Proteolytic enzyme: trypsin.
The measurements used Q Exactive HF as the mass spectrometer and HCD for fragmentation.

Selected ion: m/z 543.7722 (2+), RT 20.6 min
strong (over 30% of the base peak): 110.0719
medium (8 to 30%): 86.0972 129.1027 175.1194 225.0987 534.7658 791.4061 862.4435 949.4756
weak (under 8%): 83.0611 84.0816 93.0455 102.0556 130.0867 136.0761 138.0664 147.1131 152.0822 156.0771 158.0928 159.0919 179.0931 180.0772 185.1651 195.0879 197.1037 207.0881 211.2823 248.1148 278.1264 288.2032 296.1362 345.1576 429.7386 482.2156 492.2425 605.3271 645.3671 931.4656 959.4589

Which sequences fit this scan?
HSAWISTER - confident

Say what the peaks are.
immonium L/I = 86.0972; immonium E = 102.0556; immonium H = 110.0719; y1-NH3 = 158.0928; immonium W = 159.0919; y1 = 175.1194; a2 = 197.1037; b2-H2O = 207.0881; b2 = 225.0987; b3-H2O = 278.1264; b3 = 296.1362; internal SAW = 345.1576; b4 = 482.2156; y4 = 492.2425; precursor-H2O++ = 534.7658; y5 = 605.3271; y6 = 791.4061; y7 = 862.4435; y8-H2O = 931.4656; y8 = 949.4756

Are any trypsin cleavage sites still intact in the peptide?
No site was missed.

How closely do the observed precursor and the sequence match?
The mass error is +4.1 ppm, as the calculated m/z is 543.7700.